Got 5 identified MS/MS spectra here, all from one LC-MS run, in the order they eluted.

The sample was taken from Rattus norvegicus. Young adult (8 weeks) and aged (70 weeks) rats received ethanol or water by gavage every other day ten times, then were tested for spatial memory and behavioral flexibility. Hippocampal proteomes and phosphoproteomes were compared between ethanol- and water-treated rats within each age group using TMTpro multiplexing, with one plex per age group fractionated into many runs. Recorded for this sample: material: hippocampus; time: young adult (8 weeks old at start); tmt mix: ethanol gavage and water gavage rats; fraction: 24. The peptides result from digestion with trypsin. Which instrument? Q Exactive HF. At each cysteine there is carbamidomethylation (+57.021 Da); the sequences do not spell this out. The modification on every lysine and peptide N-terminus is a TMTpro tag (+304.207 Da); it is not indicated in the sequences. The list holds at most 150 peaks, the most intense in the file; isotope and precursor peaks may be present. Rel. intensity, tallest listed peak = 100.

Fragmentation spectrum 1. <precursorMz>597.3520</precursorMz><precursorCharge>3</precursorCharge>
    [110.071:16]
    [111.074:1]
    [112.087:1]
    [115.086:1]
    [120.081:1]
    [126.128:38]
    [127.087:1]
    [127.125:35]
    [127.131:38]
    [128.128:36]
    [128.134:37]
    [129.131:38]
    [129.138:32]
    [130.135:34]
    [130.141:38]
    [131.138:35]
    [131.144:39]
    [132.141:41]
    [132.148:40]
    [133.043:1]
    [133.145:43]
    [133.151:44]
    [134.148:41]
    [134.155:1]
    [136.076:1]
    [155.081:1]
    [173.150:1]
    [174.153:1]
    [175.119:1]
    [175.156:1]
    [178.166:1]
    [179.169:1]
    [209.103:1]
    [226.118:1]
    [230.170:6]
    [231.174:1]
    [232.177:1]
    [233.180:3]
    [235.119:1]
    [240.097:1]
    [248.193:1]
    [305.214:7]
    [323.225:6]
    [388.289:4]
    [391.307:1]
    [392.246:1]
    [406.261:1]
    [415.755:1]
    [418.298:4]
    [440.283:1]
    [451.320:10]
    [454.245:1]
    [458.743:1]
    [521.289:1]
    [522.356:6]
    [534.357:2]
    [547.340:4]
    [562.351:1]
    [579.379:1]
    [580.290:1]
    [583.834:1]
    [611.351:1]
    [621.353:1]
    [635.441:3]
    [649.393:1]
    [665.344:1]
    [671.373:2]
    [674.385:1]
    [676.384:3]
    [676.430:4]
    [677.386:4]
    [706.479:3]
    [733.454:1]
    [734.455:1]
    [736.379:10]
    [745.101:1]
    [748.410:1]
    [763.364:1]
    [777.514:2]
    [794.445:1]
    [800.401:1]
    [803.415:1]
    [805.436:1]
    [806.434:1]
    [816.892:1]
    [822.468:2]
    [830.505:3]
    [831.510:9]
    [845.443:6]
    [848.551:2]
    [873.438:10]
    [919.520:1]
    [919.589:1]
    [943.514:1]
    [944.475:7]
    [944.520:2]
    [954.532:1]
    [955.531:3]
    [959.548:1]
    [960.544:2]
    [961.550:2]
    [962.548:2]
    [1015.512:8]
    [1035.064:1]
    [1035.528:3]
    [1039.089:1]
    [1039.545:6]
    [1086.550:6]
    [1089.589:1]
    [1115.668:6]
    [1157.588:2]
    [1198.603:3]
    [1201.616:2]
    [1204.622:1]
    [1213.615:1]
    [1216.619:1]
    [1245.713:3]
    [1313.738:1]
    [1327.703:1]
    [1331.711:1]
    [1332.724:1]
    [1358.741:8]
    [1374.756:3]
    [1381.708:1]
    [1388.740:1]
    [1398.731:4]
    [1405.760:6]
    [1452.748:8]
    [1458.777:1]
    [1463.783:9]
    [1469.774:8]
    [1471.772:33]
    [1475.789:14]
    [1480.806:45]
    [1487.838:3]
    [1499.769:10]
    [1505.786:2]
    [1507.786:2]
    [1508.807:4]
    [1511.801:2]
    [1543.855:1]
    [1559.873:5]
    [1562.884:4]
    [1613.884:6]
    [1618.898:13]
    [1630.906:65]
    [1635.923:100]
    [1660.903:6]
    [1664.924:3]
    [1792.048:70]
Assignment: LEEQRPGPQK [fairly confident, 90%]
PTMs: only the fixed ones
Molecular formula: C66[13C]14H134N18[15N]4O23
Calculated mass: 1789.0343 Da
Precursor mass error: -0.1 ppm
Protein: RAP1 GTPase activating protein 2 (Rap1gap2, A0A8I6AMZ1)
Organism: Rattus norvegicus
Measured neutral mass: 1789.034 Da
Labelled peaks: 133.151 -> tag reporter; 133.145 -> tag reporter; 134.148 -> tag reporter; 132.141 -> tag reporter; 132.148 -> tag reporter; 131.144 -> tag reporter; 130.141 -> tag reporter; 126.128 -> tag reporter; 129.131 -> tag reporter; 127.131 -> tag reporter; 128.134 -> tag reporter; 128.128 -> tag reporter; 131.138 -> tag reporter; 127.125 -> tag reporter; 130.135 -> tag reporter; 129.138 -> tag reporter; 451.320 -> y(1); 305.214 -> intact tag; 676.430 -> y(3); 547.340 -> b(2); 418.298 -> b(1); 676.384 -> b(3); 830.505 -> y(5); 960.544 -> b(5); 961.550 -> b(5) iso1; 962.548 -> b(5) iso2; 579.379 -> y(2); 562.351 -> y(2)-NH3; 415.755 -> y(5)²⁺; 134.155 -> tag reporter; 943.514 -> b(5)-NH3; 733.454 -> y(4); 112.087 -> immonium R-NH3

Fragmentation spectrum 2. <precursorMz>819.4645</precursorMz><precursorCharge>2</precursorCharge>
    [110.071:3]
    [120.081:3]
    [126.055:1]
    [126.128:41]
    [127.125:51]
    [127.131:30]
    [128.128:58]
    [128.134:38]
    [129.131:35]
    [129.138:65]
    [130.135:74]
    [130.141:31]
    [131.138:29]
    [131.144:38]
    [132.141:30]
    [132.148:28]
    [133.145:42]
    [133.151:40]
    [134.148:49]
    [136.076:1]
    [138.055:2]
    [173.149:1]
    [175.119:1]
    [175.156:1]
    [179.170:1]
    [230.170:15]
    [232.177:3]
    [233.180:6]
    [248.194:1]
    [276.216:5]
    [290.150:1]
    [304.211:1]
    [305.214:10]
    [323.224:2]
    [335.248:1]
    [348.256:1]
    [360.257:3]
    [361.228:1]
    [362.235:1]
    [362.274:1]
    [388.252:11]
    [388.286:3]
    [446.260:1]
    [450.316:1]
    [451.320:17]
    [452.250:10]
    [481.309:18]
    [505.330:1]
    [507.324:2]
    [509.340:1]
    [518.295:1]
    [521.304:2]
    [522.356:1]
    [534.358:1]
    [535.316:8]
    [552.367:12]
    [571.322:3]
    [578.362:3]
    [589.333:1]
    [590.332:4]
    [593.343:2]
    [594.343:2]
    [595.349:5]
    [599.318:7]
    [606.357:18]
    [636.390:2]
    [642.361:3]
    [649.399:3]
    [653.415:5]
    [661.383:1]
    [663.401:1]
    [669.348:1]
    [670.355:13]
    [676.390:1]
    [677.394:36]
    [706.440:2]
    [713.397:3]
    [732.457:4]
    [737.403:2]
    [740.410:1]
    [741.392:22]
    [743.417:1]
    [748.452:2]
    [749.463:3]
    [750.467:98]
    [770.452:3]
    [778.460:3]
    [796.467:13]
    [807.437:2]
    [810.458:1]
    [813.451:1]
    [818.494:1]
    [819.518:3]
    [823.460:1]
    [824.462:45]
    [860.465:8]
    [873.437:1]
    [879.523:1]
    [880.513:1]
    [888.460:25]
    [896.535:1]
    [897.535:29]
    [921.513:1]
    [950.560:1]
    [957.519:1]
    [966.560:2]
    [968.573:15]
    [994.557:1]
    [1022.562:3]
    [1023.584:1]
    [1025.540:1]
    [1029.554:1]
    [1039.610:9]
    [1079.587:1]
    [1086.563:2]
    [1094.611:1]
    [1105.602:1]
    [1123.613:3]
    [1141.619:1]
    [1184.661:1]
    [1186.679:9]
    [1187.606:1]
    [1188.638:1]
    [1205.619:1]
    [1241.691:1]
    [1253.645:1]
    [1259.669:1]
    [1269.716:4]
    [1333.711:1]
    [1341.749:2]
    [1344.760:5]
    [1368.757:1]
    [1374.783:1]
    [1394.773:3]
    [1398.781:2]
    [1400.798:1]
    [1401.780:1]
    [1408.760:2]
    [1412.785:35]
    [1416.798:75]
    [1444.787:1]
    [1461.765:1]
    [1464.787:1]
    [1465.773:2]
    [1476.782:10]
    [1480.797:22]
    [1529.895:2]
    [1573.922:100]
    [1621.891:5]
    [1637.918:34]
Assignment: M(+15.99)FAAFPTTK [confident, 99%]
PTMs: oxidation on M1
Molecular formula: C64[13C]14H122N12[15N]4O19S
Calculated mass: 1636.9144 Da
Precursor mass error: +0.0 ppm
Measured neutral mass: 1636.914 Da
Labelled peaks: 750.467 -> y(4); 130.135 -> tag reporter; 129.138 -> tag reporter; 128.128 -> tag reporter; 127.125 -> tag reporter; 134.148 -> tag reporter; 824.462 -> b(5)-CH4SO; 133.145 -> tag reporter; 126.128 -> tag reporter; 133.151 -> tag reporter; 128.134 -> tag reporter; 131.144 -> tag reporter; 677.394 -> b(4)-CH4SO; 129.131 -> tag reporter; 1637.918 -> parent; 130.141 -> tag reporter; 127.131 -> tag reporter; 132.141 -> tag reporter; 897.535 -> y(5); 131.138 -> tag reporter; 132.148 -> tag reporter; 888.460 -> b(5); 741.392 -> b(4); 606.357 -> b(3)-CH4SO; 451.320 -> y(1); 968.573 -> y(6); 670.355 -> b(3); 552.367 -> y(2); 305.214 -> intact tag; 452.250 -> b(1); 1186.679 -> y(8); 1039.610 -> y(7); 860.465 -> a(5); 535.316 -> b(2)-CH4SO; 599.318 -> b(2); 653.415 -> y(3); 732.457 -> y(4)-H2O; 571.322 -> a(2); 1022.562 -> b(7)-CH4SO; 1123.613 -> b(8)-CH4SO; 120.081 -> immonium F; 713.397 -> a(4); 642.361 -> a(3); 636.390 -> y(3)-NH3; 1086.563 -> b(7); 810.458 -> parent-H2O²⁺; 290.150 -> internal FAA; 534.358 -> y(2)-H2O; 879.523 -> y(5)-H2O; 1187.606 -> b(8); 880.513 -> y(5)-NH3; 921.513 -> b(6)-CH4SO; 950.560 -> y(6)-H2O

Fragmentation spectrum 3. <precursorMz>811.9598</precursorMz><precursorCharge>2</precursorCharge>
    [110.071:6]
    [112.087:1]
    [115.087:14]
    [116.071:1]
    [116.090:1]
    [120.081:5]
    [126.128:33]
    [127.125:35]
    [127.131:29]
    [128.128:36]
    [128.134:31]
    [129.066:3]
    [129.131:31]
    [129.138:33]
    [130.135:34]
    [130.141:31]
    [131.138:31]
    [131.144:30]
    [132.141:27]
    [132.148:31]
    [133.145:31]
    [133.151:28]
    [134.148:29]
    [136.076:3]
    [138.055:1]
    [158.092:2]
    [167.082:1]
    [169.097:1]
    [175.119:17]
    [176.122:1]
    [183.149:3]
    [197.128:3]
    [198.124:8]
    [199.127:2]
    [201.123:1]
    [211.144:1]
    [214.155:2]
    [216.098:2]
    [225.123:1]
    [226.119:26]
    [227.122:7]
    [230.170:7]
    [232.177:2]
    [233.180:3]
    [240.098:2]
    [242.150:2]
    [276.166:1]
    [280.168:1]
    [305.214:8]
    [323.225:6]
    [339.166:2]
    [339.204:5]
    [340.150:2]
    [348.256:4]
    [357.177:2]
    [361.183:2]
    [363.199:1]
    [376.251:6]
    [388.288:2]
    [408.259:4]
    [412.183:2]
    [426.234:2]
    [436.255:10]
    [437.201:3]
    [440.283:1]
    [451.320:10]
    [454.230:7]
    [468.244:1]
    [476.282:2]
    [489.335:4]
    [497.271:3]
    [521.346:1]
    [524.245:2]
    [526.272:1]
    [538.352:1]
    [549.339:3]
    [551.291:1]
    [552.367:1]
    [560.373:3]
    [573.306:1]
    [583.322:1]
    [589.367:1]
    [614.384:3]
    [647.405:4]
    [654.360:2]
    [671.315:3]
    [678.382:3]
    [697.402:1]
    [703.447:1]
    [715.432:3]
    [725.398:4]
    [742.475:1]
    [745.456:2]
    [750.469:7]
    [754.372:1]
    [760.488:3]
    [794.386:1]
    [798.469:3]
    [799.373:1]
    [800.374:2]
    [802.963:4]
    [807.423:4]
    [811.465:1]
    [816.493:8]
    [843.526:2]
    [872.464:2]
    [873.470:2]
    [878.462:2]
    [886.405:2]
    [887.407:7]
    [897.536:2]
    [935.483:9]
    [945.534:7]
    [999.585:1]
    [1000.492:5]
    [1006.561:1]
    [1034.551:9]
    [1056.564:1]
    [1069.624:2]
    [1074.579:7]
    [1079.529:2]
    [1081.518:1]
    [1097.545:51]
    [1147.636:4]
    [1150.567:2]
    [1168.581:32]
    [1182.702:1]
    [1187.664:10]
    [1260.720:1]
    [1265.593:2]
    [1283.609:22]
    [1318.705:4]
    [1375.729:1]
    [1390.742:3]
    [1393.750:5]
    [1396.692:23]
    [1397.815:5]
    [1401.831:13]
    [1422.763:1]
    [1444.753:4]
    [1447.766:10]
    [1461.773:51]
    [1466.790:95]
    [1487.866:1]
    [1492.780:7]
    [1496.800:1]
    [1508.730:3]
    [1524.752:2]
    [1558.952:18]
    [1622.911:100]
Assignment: MIEEAGVIISTR [fairly confident, 90%]
PTMs: only the fixed ones
Molecular formula: C64[13C]7H124N16[15N]2O22S
Calculated mass: 1621.9034 Da
Precursor mass error: +1.0 ppm
Protein: Cytosolic acyl coenzyme A thioester hydrolase (Acot7, Q64559)
Organism: Rattus norvegicus
Measured neutral mass: 1621.905 Da
Labelled peaks: 1622.911 -> parent; 128.128 -> tag reporter; 127.125 -> tag reporter; 130.135 -> tag reporter; 126.128 -> tag reporter; 129.138 -> tag reporter; 132.148 -> tag reporter; 130.141 -> tag reporter; 131.138 -> tag reporter; 128.134 -> tag reporter; 129.131 -> tag reporter; 133.145 -> tag reporter; 131.144 -> tag reporter; 134.148 -> tag reporter; 127.131 -> tag reporter; 133.151 -> tag reporter; 132.141 -> tag reporter; 175.119 -> y(1); 1187.664 -> y(11); 436.255 -> b(1); 935.483 -> b(6); 1034.551 -> b(7); 816.493 -> y(8); 305.214 -> intact tag; 1074.579 -> y(10); 945.534 -> y(9); 1147.636 -> b(8); 807.423 -> b(4); 408.259 -> a(1); 549.339 -> b(2); 678.382 -> b(3); 745.456 -> y(7); 158.092 -> y(1)-NH3; 878.462 -> b(5); 476.282 -> y(4); 176.122 -> y(1) iso1; 363.199 -> y(3); 589.367 -> y(5); 1260.720 -> b(9); 521.346 -> a(2); 1006.561 -> a(7); 276.166 -> y(2); 1056.564 -> y(10)-H2O; 112.087 -> immonium R-NH3

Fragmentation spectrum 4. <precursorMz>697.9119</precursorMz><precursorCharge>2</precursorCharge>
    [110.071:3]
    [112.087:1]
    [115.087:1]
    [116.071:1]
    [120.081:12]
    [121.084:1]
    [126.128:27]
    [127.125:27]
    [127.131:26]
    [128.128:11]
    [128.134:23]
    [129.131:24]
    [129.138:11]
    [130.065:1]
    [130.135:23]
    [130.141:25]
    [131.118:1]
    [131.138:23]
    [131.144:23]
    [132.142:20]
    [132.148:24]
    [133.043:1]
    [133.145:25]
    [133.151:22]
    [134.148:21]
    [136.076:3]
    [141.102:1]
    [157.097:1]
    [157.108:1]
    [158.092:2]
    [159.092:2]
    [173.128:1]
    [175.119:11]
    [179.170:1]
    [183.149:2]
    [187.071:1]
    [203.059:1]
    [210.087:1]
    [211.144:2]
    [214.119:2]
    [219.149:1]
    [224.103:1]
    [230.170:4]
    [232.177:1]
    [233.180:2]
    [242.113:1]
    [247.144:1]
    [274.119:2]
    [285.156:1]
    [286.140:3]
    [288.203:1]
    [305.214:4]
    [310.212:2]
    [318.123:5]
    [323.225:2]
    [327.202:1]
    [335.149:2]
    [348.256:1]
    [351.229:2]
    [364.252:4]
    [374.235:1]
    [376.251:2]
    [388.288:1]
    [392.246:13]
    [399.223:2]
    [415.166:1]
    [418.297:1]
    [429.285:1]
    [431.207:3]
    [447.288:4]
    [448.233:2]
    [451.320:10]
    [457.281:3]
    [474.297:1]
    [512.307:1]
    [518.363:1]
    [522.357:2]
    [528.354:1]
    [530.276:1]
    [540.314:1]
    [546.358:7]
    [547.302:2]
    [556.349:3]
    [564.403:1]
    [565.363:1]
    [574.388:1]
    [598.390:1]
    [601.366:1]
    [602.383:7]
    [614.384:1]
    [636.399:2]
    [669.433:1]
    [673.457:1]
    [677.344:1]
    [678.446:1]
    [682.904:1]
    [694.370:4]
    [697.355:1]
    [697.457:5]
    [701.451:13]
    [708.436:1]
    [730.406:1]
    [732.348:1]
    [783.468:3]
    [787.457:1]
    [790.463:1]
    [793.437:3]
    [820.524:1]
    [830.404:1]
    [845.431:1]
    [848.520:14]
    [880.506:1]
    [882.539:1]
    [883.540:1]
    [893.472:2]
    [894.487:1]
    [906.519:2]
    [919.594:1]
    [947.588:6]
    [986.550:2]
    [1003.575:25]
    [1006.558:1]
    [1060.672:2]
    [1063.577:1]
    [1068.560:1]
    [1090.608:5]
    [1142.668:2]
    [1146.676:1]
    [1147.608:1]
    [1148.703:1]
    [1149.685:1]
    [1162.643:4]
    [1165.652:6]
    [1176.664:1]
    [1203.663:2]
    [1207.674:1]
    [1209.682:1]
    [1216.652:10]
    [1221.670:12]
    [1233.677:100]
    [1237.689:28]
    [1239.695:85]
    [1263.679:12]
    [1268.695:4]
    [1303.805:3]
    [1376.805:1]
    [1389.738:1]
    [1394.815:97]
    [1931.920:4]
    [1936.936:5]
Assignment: SPLVFVLCR [confident, 99%]
PTMs: only the fixed ones
Molecular formula: C58[13C]7H108N14[15N]2O15S
Calculated mass: 1393.8076 Da
Precursor mass error: +1.2 ppm
Protein: Similar to human chromosome 2 open reading frame 72 (C9h2orf72, D4A6R4)
Organism: Rattus norvegicus
Measured neutral mass: 1393.809 Da
Labelled peaks: 1394.815 -> parent; 126.128 -> tag reporter; 127.125 -> tag reporter; 127.131 -> tag reporter; 1003.575 -> y(8); 130.141 -> tag reporter; 133.145 -> tag reporter; 129.131 -> tag reporter; 132.148 -> tag reporter; 131.138 -> tag reporter; 130.135 -> tag reporter; 131.144 -> tag reporter; 128.134 -> tag reporter; 133.151 -> tag reporter; 134.148 -> tag reporter; 132.142 -> tag reporter; 848.520 -> b(5); 701.451 -> b(4); 392.246 -> b(1); 120.081 -> immonium F; 128.128 -> tag reporter; 129.138 -> tag reporter; 175.119 -> y(1); 602.383 -> b(3); 947.588 -> b(6); 318.123 -> y(2)-NH3; 305.214 -> intact tag; 694.370 -> y(5); 364.252 -> a(1); 793.437 -> y(6); 457.281 -> internal PLVF; 431.207 -> y(3)-NH3; 556.349 -> internal PLVFV; 310.212 -> internal PLV; 335.149 -> y(2); 1060.672 -> b(7); 547.302 -> y(4); 448.233 -> y(3); 986.550 -> y(8)-NH3; 158.092 -> y(1)-NH3; 906.519 -> y(7); 133.043 -> immonium C(cam); 669.433 -> internal PLVFVL; 673.457 -> a(4); 574.388 -> a(3); 677.344 -> y(5)-NH3; 112.087 -> immonium R-NH3; 820.524 -> a(5); 919.594 -> a(6); 530.276 -> y(4)-NH3; 157.108 -> y(1)-H2O; 121.084 -> immonium F iso1

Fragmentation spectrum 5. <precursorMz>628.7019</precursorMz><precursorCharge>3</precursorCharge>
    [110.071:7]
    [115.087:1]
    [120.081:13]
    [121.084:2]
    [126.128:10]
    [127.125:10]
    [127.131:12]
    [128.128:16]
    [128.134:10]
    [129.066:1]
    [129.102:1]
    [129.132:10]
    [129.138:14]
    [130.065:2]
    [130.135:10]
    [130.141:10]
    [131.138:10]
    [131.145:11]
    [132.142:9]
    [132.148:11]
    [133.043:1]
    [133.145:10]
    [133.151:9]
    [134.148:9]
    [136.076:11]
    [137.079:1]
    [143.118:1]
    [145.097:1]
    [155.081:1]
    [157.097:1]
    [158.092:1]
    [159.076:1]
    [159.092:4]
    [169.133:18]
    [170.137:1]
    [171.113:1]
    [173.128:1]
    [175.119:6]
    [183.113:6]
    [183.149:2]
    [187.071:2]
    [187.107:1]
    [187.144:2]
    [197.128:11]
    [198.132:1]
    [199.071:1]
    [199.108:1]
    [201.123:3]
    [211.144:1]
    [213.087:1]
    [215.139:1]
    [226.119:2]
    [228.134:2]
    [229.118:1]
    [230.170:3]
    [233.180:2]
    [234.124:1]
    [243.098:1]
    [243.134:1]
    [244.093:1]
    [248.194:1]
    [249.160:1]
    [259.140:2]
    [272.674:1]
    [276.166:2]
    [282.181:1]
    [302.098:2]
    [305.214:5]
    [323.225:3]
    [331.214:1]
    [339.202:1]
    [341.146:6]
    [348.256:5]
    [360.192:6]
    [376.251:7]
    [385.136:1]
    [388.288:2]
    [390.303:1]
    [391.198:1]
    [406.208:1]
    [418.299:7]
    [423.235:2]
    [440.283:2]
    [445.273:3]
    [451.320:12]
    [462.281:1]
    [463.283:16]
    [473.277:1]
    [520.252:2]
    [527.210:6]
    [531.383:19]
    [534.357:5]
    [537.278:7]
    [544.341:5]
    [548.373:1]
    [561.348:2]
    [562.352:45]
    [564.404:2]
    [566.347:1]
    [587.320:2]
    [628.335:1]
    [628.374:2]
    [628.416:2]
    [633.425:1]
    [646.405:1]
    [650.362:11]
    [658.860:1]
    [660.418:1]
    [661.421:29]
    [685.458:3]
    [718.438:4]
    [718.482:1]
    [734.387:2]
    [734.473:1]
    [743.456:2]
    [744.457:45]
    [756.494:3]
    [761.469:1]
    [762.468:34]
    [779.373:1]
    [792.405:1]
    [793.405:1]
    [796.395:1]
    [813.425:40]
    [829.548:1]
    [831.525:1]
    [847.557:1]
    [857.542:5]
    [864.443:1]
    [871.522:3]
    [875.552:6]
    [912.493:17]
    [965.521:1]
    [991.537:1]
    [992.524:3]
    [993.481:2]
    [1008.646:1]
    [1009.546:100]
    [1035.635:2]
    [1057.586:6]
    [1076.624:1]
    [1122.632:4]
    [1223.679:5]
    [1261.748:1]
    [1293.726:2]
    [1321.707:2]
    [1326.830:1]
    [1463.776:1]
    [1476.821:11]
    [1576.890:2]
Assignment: ASVVTLPVYLNFTR [confident, 99%]
PTMs: only the fixed ones
Molecular formula: C82[13C]7H143N19[15N]2O23
Calculated mass: 1883.0841 Da
Precursor mass error: -0.1 ppm
Protein: Cytoplasmic dynein 1 heavy chain 1 (Dync1h1, P38650)
Organism: Rattus norvegicus
Measured neutral mass: 1883.084 Da
Labelled peaks: 1009.546 -> y(8); 562.352 -> b(3); 744.457 -> b(5)-H2O; 813.425 -> y(6); 762.468 -> b(5); 661.421 -> b(4); 169.133 -> internal PV-CO; 912.493 -> y(7); 128.128 -> tag reporter; 463.283 -> b(2); 129.138 -> tag reporter; 120.081 -> immonium F; 127.131 -> tag reporter; 136.076 -> immonium Y; 132.148 -> tag reporter; 131.145 -> tag reporter; 197.128 -> internal PV; 650.362 -> y(5); 126.128 -> tag reporter; 129.132 -> tag reporter; 130.141 -> tag reporter; 131.138 -> tag reporter; 130.135 -> tag reporter; 127.125 -> tag reporter; 133.145 -> tag reporter; 128.134 -> tag reporter; 133.151 -> tag reporter; 132.142 -> tag reporter; 134.148 -> tag reporter; 537.278 -> y(4); 376.251 -> b(1); 175.119 -> y(1); 183.113 -> internal VT-H2O; 360.192 -> internal PVY; 875.552 -> b(6); 534.357 -> a(3); 348.256 -> a(1); 544.341 -> b(3)-H2O; 305.214 -> intact tag; 1223.679 -> y(10); 857.542 -> b(6)-H2O; 1122.632 -> y(9); 992.524 -> y(8)-NH3; 201.123 -> internal VT; 445.273 -> b(2)-H2O; 187.144 -> internal TL-CO; 520.252 -> y(4)-NH3; 734.387 -> internal PVYLNF; 423.235 -> y(3); 228.134 -> internal LN; 259.140 -> y(2)-NH3; 121.084 -> immonium F iso1; 276.166 -> y(2); 587.320 -> internal PVYLN; 183.149 -> internal LP-CO; 137.079 -> immonium Y iso1; 633.425 -> a(4); 991.537 -> y(8)-H2O; 734.473 -> a(5); 796.395 -> y(6)-NH3; 473.277 -> internal LPVY; 391.198 -> internal YLN; 158.092 -> y(1)-NH3; 406.208 -> y(3)-NH3; 211.144 -> internal LP; 187.107 -> internal SV; 215.139 -> internal TL; 173.128 -> internal VT-CO; 198.132 -> internal PV iso1; 847.557 -> a(6); 170.137 -> internal PV-CO iso1